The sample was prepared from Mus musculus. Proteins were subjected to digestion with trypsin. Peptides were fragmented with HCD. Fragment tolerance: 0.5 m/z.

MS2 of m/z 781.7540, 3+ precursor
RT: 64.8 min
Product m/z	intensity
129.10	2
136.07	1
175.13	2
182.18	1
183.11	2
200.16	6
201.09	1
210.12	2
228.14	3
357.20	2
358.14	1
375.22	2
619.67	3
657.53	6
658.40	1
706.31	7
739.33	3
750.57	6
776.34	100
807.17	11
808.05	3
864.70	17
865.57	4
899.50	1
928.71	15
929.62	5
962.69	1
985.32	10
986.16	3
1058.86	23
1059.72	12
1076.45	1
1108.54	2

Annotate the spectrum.
175.13  y1
657.53  y11++
807.17  y13++
864.70  y14++
928.71  y15++
619.67  y15+++
985.32  y16++
1058.86  y17++
706.31  y17+++
739.33  y18+++
228.14  b2
375.22  b3
210.12  b2-H2O
200.16  a2

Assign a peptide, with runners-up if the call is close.
QVFLKDIWPTRDEIQAVER 0.99

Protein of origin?
Cytoplasmic aconitate hydratase (Aco1, P28271), residues 583 to 601.

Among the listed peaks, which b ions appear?
b2 and b3.